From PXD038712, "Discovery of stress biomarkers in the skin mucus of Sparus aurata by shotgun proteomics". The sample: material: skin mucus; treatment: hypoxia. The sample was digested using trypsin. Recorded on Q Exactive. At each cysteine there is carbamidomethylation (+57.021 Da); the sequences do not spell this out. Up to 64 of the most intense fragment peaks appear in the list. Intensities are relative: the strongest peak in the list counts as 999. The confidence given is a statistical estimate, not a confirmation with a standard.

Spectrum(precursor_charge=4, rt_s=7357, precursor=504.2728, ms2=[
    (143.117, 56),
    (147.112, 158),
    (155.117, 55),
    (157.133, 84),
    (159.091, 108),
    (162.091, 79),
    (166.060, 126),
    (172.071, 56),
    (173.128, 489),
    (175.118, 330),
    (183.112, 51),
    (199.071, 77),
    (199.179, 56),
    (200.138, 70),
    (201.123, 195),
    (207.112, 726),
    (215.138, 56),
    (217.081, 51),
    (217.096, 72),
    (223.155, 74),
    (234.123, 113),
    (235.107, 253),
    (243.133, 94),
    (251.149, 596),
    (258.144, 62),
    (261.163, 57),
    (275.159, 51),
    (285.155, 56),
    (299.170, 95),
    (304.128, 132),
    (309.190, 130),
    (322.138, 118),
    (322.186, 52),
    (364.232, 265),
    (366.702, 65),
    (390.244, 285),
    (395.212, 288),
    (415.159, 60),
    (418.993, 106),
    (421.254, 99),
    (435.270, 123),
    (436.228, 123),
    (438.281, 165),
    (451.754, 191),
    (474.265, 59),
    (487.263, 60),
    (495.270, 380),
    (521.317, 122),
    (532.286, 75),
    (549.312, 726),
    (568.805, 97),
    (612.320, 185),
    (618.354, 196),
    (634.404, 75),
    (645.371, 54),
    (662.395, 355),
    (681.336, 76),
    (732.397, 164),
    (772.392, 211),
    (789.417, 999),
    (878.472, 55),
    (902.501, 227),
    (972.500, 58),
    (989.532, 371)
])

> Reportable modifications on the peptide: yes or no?
None to report.

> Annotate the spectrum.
{"172.071": "GN internal", "173.128": "SL-CO internal", "175.118": "y_1+", "183.112": "SL-H2O internal", "199.071": "ES-H2O internal", "201.123": "SL internal", "207.112": "SF-CO internal", "215.138": "LE-CO internal", "217.081": "ES internal", "217.096": "SF-H2O internal", "223.155": "a_2+", "235.107": "SF internal", "243.133": "LE internal", "251.149": "b_2+", "258.144": "SLG internal", "275.159": "b_5++", "285.155": "LGN internal", "299.170": "LGQ internal", "304.128": "SFS-H2O internal", "322.138": "SFS internal", "364.232": "b_3+", "366.702": "y_6++", "390.244": "y_3+", "395.212": "y_7++", "421.254": "b_4+", "436.228": "HLGQ internal", "451.754": "y_8++", "487.263": "y_4-H2O+", "495.270": "y_9++", "521.317": "a_5+", "532.286": "b_5-NH3+", "549.312": "b_5+", "568.805": "y_10++", "612.320": "y_11++", "618.354": "y_5+", "634.404": "a_6+", "645.371": "b_6-NH3+", "662.395": "b_6+", "732.397": "y_6+", "772.392": "y_7-NH3+", "789.417": "y_7+", "878.472": "b_8+", "902.501": "y_8+", "972.500": "y_9-NH3+", "989.532": "y_9+"}

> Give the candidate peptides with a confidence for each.
IHLGQLESFSLGNLDSKR
How sure: 0.99
Other candidates: none found

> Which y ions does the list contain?
y1, y3, y5, y6, y7, y8, y9, y10 and y11.